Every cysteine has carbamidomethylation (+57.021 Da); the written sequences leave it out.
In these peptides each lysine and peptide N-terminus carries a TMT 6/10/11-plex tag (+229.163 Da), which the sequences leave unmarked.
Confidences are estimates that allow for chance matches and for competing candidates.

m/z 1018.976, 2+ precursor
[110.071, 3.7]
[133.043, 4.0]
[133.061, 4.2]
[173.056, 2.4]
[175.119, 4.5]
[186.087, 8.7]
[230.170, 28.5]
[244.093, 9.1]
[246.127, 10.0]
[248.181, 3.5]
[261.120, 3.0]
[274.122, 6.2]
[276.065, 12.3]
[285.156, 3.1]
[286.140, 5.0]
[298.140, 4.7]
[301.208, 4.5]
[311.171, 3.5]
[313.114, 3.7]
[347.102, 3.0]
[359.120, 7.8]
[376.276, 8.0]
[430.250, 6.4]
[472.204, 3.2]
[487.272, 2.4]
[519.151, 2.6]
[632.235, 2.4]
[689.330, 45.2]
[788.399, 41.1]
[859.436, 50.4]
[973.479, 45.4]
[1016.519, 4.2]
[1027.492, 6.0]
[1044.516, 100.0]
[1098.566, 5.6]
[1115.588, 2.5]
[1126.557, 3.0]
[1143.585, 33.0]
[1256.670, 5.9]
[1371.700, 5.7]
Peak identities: 301.208: b1 +A, 430.250: b2 +E, 487.272: b3 +G, 689.330: b5 +SD, 788.399: b6 +V, 859.436: b7 +A, 973.479: b8 +N, 1044.516: b9 +A, 1143.585: b10 +V, 1256.670: b11 +L, 1371.700: b12 +D, 1027.492: b9-NH3, 1126.557: b10-NH3, 1016.519: a9, 1115.588: a10, 173.056: int. DG, 186.087: int. AN, 244.093: int. DGA, 246.127: int. CI-CO, 274.122: int. CI, 276.065: int. DC, 285.156: int. VAN, 286.140: int. DVA, 347.102: int. ADC, 359.120: int. DGAD, 133.043: Imm-C(cam), 230.170: cleaved tag
Rank 1: AEGSDVANAVLDGADCIM (very high, 99%)
Theoretical neutral mass: 2035.9393 Da
Share of listed intensity explained: 90%
Cleavages seen: 11 of 17
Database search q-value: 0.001
Organism: Homo sapiens
Specificity: one end was not made by the enzyme
Residues whose order the peaks leave open: S4-D5, G13-M18

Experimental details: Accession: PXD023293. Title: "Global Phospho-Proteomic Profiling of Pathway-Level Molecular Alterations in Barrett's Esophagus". Organism(s): Homo sapiens. Sample details: material: esophageal biopsy; multiplexed: Barrett's esophagus, paired adjacent normal and non-Barrett's control biopsies. Digested with trypsin. The peptides were measured on Q Exactive HF-X. Fragment m/z values are singly charged equivalents where a charge could be assigned, and as recorded otherwise.